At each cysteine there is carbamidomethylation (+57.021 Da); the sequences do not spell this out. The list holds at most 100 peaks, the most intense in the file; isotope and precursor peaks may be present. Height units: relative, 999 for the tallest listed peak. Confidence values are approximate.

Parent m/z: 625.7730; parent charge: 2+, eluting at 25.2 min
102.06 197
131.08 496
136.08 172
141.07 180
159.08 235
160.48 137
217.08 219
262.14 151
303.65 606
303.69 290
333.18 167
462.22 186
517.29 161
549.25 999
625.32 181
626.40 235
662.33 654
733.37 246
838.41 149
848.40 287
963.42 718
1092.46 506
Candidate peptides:
1) ASEDDALSEADK (confidence 99%)
Theoretical neutral mass: 1249.5310 Da | Intensity explained: 73% | Bond coverage: 9 of 11
Peak assignments: 262.14 is y2 +DK, 333.18 is y3 +A, 462.22 is y4 +E, 549.25 is y5 +S, 662.33 is y6 +L, 733.37 is y7 +A, 848.40 is y8 +D, 963.42 is y9 +D, 1092.46 is y10 +E, 159.08 is b2 +AS, 141.07 is b2-H2O, 131.08 is a2, 217.08 is internal-SE, 102.06 is immonium E

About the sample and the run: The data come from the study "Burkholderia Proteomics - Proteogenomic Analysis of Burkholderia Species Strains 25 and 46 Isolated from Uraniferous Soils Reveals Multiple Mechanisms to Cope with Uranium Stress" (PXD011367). The biological source of the sample is Burkholderia sp. H5.7(2011). Conditions of this sample: strain: SRS-46; genome: SAMN08567954; material: cells; treatment: untreated (no uranium); dose: 0 µM uranium; time: 1 day; medium: 4 M medium with 0.04% yeast extract. Digestion was done with trypsin. Measurements were performed with Q Exactive as the instrument.